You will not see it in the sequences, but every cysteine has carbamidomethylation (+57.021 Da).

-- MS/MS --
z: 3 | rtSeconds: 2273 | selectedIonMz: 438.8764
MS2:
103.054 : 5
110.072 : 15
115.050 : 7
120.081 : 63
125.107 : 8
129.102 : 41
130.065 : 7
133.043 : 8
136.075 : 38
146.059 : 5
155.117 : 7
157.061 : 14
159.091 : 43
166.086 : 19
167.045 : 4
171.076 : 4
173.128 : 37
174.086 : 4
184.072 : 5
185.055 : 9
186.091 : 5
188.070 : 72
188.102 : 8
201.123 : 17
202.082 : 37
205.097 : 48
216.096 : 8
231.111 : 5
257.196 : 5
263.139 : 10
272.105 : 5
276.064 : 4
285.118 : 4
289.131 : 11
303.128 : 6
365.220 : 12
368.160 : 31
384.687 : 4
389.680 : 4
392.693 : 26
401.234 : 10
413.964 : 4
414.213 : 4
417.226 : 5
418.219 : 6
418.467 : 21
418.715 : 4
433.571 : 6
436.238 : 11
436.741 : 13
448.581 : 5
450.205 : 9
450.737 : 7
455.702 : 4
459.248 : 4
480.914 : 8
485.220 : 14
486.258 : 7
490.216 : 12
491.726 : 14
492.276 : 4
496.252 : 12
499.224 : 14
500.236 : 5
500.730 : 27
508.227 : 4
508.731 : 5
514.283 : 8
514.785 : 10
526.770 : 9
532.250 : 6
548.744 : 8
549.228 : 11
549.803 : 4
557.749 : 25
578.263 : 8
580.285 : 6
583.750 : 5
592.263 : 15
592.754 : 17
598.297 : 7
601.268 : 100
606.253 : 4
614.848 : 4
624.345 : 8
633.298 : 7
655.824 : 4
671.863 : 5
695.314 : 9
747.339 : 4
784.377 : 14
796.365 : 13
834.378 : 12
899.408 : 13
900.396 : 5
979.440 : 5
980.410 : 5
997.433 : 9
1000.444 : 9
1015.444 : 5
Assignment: LSNTN[Deamidated]CKKYW
Reliability: secure, 99%
PTMs: deamidation on N5
Formula: C58H87N15O18S
Bond coverage: 9 of 9
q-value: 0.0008
Order not fixed by the main ion series: none
Peak identities:
| m/z | ion |
|---|---|
| 205.10 | y1 |
| 368.16 | y2 |
| 496.25 | y3 |
| 624.35 | y4 |
| 784.38 | y5 |
| 392.69 | y5++ |
| 899.41 | y6 |
| 450.21 | y6++ |
| 1000.44 | y7 |
| 500.73 | y7++ |
| 557.75 | y8++ |
| 601.27 | y9++ |
| 201.12 | b2 |
| 491.73 | y7-H2O++ |
| 548.74 | y8-H2O++ |
| 592.26 | y9-H2O++ |
| 592.75 | y9-NH3++ |
| 173.13 | a2 |
| 285.12 | internal-SNT-H2O |
| 303.13 | internal-SNT |
| 417.23 | internal-CKK |
| 532.25 | internal-N[Deamidated]CKK |
| 580.29 | internal-CKKY |
| 133.04 | immonium C(cam) |
| 136.08 | immonium Y |
| 159.09 | immonium W |

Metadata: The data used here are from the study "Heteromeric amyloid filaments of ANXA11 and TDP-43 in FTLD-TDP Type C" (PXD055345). Sampled organism(s): Homo sapiens. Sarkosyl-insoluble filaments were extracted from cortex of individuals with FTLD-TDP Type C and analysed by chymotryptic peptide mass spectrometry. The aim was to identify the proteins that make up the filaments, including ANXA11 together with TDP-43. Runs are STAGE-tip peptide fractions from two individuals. Experimental condition: material: prefrontal cortex, sarkosyl-insoluble filament extract; clinical group: FTLD-TDP type C; extract: sarkosyl-insoluble, chymotrypsin digest; fraction: 4. Protein cleavage by chymotrypsin. Fragment spectra were generated by HCD and measured on Q Exactive Plus.